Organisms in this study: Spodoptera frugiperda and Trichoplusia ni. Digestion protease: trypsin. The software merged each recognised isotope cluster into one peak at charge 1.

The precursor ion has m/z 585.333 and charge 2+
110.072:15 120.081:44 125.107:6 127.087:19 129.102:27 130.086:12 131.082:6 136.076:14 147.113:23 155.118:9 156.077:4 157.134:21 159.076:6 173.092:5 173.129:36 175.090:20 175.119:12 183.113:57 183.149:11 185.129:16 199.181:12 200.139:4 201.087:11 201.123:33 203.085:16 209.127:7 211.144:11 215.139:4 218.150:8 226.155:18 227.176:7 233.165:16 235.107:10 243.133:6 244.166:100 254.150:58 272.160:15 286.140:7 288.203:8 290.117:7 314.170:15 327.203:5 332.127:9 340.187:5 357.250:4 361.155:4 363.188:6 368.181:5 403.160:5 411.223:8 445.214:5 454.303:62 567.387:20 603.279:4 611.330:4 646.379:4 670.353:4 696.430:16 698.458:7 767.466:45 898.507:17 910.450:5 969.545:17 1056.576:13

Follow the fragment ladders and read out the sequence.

The precursor at m/z 585.333, charge 2+, has a neutral mass of 1168.651 Da.

y ions read from the C-terminal end; the starting point is water plus a proton (19.018):
y1 147.113: +128.095 = K
y2 244.166: +97.053 = P
y3 357.250: +113.084 = L/I
y4 454.303: +97.053 = P
y5 567.387: +113.084 = L/I
y6 696.430: +129.043 = E
y7 767.466: +71.036 = A
y8 898.507: +131.041 = M
y9 969.545: +71.038 = A
y10 1056.576: +87.031 = S
Delta mass, final y ion to intact peptide (MH+): 113.08 = L/I

The b ions, taken from the N-terminus, build up from a proton (1.007):
b2 201.123: +200.116 = tentatively L/I + S, or T + V, order unknown
b3 272.160: +71.037 = A
b? 603.279: +331.119 = a stretch that the mass alone does not identify

The peptide comes out as LSAMAELPLPK, calculated mass 1168.653 Da. Caveat: nothing in these steps tells L from I.

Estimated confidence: 0.99
Fragment assignments: 129.102 (y1-H2O), 130.086 (y1-NH3), 131.082 (SA-CO internal), 147.113 (y1), 159.076 (SA internal), 173.092 (AE-CO internal), 173.129 (a2), 175.090 (AM-CO internal), 183.113 (b2-H2O), 183.149 (LP-CO internal), 201.087 (AE internal), 201.123 (b2), 203.085 (AM internal), 211.144 (LP internal), 215.139 (EL-CO internal), 226.155 (y2-H2O), 243.133 (EL internal), 244.166 (y2), 254.150 (b3-H2O), 272.160 (b3), 290.117 (SAM internal), 314.170 (AEL internal), 332.127 (MAE internal), 340.187 (ELP internal), 357.250 (y3), 361.155 (SAMA internal), 411.223 (AELP internal), 445.214 (MAEL internal), 454.303 (y4), 567.387 (y5), 603.279 (b6), 696.430 (y6), 767.466 (y7), 898.507 (y8), 969.545 (y9), 1056.576 (y10)